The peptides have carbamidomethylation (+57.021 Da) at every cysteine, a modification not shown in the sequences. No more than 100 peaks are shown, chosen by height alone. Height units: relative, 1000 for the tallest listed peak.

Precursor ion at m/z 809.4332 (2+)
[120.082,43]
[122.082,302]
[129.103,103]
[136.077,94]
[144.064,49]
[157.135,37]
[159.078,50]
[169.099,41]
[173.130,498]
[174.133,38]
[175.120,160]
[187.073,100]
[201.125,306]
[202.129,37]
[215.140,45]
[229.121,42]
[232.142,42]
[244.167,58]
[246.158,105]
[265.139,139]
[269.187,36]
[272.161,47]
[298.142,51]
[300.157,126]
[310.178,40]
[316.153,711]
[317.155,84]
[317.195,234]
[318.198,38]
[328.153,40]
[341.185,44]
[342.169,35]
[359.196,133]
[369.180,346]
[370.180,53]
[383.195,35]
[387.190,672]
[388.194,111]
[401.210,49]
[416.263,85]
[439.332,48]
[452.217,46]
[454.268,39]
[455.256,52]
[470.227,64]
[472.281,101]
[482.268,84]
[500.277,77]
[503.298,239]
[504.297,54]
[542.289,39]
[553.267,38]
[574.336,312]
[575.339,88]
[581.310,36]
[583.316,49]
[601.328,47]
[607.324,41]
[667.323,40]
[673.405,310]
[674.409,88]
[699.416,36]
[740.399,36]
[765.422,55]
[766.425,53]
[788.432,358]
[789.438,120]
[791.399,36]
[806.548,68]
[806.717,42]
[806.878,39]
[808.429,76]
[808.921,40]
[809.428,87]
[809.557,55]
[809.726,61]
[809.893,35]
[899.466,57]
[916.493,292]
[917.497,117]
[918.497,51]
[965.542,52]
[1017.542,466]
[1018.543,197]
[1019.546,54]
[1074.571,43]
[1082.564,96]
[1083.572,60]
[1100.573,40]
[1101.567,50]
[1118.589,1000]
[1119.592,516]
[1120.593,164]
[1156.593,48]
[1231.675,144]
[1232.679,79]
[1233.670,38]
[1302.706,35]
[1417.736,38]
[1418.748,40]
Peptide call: SIDAITTQDVASVAAR
ID confidence: very strong
Formula: C67H116N20O26
Theoretical neutral mass: 1616.8370 Da
Intensity explained: 78%
Cleavages seen: 14 of 15
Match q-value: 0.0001
Protein match: Putative cytochrome b-c1 complex subunit 2 mitochondrial-like protein (A0A4D5S0W0)
Position in protein: 416-431
Organism: Ixodes scapularis
Neutral mass: 1616.852 Da
Order not shown by the fragments: S1-I2
Assigned peaks: 159.078 is int(AS); 173.130 is a2+; 174.133 is a2+ M+1; 175.120 is y1+; 187.073 is int(DA); 201.125 is b2+; 202.129 is b2+ M+1; 215.140 is int(IT); 229.121 is int(ID); 246.158 is y2+; 298.142 is b3-H2O+; 300.157 is int(IDA); 316.153 is b3+; 317.155 is b3+ M+1; 317.195 is y3+; 318.198 is y3+ M+1; 359.196 is a4+; 369.180 is b4-H2O+; 370.180 is b4-H2O+ M+1; 387.190 is b4+; 388.194 is b4+ M+1; 416.263 is y4+; 472.281 is a5+; 482.268 is b5-H2O+; 500.277 is b5+; 503.298 is y5+; 504.297 is y5+ M+1; 574.336 is y6+; 575.339 is y6+ M+1; 583.316 is b6-H2O+; 601.328 is b6+; 673.405 is y7+; 674.409 is y7+ M+1; 788.432 is y8+; 789.438 is y8+ M+1; 809.428 is parent++; 899.466 is y9-NH3+; 916.493 is y9+; 917.497 is y9+ M+1; 918.497 is y9+ M+2; 1017.542 is y10+; 1018.543 is y10+ M+1; 1019.546 is y10+ M+2; 1100.573 is y11-H2O+; 1101.567 is y11-NH3+; 1118.589 is y11+; 1119.592 is y11+ M+1; 1120.593 is y11+ M+2; 1231.675 is y12+; 1232.679 is y12+ M+1; 1302.706 is y13+; 1417.736 is y14+; 1418.748 is y14+ M+1

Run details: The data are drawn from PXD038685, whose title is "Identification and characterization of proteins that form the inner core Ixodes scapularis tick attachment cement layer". Species in the dataset: Ixodes scapularis and Oryctolagus cuniculus. Experimental condition: extract: urea protein extract, trypsin digest. The protease used was trypsin. Mass spectrometer: Q Exactive HF.